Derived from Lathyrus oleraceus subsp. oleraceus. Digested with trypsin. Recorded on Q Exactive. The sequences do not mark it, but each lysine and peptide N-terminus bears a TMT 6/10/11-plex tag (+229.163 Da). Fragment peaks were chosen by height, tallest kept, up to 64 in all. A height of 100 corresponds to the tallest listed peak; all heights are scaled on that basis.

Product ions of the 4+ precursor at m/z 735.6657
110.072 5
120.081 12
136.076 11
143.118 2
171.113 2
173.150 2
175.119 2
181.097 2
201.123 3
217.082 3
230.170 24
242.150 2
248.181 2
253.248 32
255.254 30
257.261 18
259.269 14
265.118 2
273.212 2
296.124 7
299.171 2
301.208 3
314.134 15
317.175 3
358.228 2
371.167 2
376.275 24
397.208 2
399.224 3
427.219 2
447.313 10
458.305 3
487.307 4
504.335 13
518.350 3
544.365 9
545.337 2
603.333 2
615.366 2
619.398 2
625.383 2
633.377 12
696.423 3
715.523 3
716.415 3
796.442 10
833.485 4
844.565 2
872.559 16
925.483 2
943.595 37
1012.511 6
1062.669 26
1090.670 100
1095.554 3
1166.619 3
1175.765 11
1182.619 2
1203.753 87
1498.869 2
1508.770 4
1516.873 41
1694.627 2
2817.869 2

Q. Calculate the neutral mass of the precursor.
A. From (m/z − 1.00728) × 4 we get 2938.634 Da.

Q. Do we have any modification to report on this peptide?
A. Nope.

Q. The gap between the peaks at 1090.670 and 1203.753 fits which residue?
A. gap=113.083; residue=leucine or isoleucine (L/I); residue mass=113.084

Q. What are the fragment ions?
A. 376.28 [y1] | 504.34 [y2] | 633.38 [y3] | 796.44 [y4] | 925.48 [y5] | 1012.51 [y6] | 1182.62 [y8] | 872.56 [b4] | 943.60 [b5] | 1090.67 [b6] | 1203.75 [b7] | 1516.87 [b10] | 487.31 [y2-17] | 615.37 [y3-18] | 1498.87 [b10-18] | 715.52 [a3] | 844.57 [a4] | 1062.67 [a6] | 143.12 [internal-GL-28] | 171.11 [internal-GL] | 201.12 [internal-LS] | 217.08 [internal-TD] | 242.15 [internal-LQ] | 296.12 [internal-PTD-18] | 299.17 [internal-LQG] | 314.13 [internal-PTD] | 427.22 [internal-IPTD] | 120.08 [imm(F)] | 136.08 [imm(Y)] | 230.17 [intact tag]

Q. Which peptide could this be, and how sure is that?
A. KGVEAFIPTDLQGLSEYEQK (confidence 0.99)